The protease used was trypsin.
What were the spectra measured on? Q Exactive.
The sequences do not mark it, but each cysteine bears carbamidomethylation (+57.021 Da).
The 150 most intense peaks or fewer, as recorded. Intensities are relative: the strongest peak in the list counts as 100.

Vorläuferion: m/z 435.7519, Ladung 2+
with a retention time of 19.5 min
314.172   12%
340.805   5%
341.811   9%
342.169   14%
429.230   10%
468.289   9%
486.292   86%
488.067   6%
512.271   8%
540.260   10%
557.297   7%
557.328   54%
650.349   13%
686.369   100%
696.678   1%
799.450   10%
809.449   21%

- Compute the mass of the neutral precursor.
  Computed: 869.489 Da. Method: (m/z − 1.00728) × 2.

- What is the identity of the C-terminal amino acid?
  Proline (P).

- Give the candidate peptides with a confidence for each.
  * AIEAVAISP - 0.90

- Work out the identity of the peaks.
  686.369 is y7, 486.292 is y5, 557.328 is y6, 314.172 is b3, 799.450 is y8

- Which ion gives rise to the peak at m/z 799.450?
  The m/z 799.450 peak is y8, meaning the last 8 residues (IEAVAISP), charge 1+.

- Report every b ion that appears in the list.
  b3.

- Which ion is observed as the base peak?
  The ion at m/z 686.369 is y7, corresponding to the last 7 residues (EAVAISP), charge 1+.

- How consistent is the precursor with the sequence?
  The mass error is +3.9 ppm, as the calculated m/z is 435.7502.